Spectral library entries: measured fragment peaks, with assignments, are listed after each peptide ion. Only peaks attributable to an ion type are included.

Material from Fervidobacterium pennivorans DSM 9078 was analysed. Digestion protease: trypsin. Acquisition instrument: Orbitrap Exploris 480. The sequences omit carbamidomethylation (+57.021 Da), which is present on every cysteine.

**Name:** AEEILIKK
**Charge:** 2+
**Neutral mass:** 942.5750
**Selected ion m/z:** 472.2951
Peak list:
129.102: 542 y1-H2O,
130.086: 105 y1-NH3,
147.113: 207 y1,
173.092: 999 a2,
183.077: 13 b2-H2O,
199.181: 40 int IL-CO,
201.087: 771 b2,
215.138: 72 int EI-CO,
227.175: 77 int IL,
231.098: 27 int EE-CO,
241.083: 29 int EE-H2O,
242.186: 154 int IK,
243.134: 131 int EI,
257.197: 84 y2-H2O,
258.181: 19 y2-NH3,
259.092: 61 int EE,
275.208: 404 y2,
307.735: 14 y5(2+),
330.129: 238 b3,
338.207: 46 int EIL-H2O,
340.260: 19 int ILI,
354.165: 46 int EEI-H2O,
355.270: 17 int LIK,
356.217: 193 int EIL,
363.250: 89 y6-H2O(2+),
372.176: 31 int EEI,
372.255: 16 y6(2+),
388.292: 192 y3,
415.218: 30 a4,
427.771: 170 y7-H2O(2+),
436.777: 35 y7(2+),
443.213: 81 b4,
469.302: 33 int EILI,
485.260: 25 int EEIL,
501.375: 283 y4,
528.302: 20 a5,
556.297: 31 b5,
614.459: 234 y5,
725.492: 86 y6-H2O,
743.501: 498 y6,
854.541: 38 y7-H2O,
872.544: 111 y7
Confidence in the match: firm

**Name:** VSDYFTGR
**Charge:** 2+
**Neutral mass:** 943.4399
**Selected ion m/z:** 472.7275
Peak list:
120.081: 376 immonium F,
129.113: 116 immonium R,
136.076: 999 immonium Y,
158.093: 227 y1-NH3,
159.113: 410 a2,
169.097: 74 b2-H2O,
175.119: 421 y1,
187.108: 183 b2,
232.140: 99 y2,
302.135: 91 b3,
333.188: 157 y3,
480.254: 324 y4,
643.317: 571 y5,
758.345: 532 y6,
827.376: 120 y7-H2O,
845.376: 890 y7
Confidence in the match: firm